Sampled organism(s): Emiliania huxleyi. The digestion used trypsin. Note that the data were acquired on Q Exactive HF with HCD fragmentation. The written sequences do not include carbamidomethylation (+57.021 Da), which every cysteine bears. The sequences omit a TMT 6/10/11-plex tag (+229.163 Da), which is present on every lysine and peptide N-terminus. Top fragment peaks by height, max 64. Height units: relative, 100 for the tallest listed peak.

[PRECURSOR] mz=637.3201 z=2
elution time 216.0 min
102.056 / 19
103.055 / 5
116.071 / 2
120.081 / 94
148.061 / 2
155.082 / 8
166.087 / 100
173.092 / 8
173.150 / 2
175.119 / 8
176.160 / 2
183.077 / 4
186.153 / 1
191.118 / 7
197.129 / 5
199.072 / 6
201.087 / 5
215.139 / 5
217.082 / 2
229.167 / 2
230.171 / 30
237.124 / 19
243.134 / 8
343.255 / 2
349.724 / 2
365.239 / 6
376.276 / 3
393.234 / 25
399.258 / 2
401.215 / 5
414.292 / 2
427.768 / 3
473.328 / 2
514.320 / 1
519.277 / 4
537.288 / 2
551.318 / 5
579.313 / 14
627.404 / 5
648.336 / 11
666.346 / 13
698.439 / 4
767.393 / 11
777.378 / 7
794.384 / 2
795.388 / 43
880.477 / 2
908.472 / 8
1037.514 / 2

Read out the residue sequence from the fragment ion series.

The precursor ion (m/z 637.3201, charge 2+) has a neutral mass of 1272.626 Da.

b-ion series, N-terminus onward, starting at 1.007 (a proton):
b1 393.234: +392.227 = Y with the terminal +229.16
b2 579.313: +186.079 = W
b3 666.346: +87.033 = S
b4 795.388: +129.042 = E
b5 908.472: +113.084 = L/I
b6 1037.514: +129.042 = E
Gap from the last b ion to MH+ - H2O: 218.11 = perhaps A + F (order unknown)

These singly charged ions give only part of the sequence: YWSELE[gap 218.11]. Mass does not tell L from I, so L stands for either.

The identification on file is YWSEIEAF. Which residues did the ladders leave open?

AF weighs 218.106, for the gap of 218.11.
Peptide mass: 1272.623 Da (calculated).

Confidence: near certain, 99%
Explained peaks: {"166.087": "y1", "237.124": "y2", "393.234": "b1", "579.313": "b2", "666.346": "b3", "795.388": "b4", "908.472": "b5", "1037.514": "b6", "648.336": "b3-H2O", "777.378": "b4-H2O", "365.239": "a1", "551.318": "a2", "767.393": "a4", "880.477": "a5", "173.092": "int. EA-CO", "183.077": "int. EA-H2O", "199.072": "int. SE-H2O", "201.087": "int. EA", "215.139": "int. EI-CO", "217.082": "int. SE", "243.134": "int. EI", "102.056": "imm. E", "120.081": "imm. F", "230.171": "intact tag"}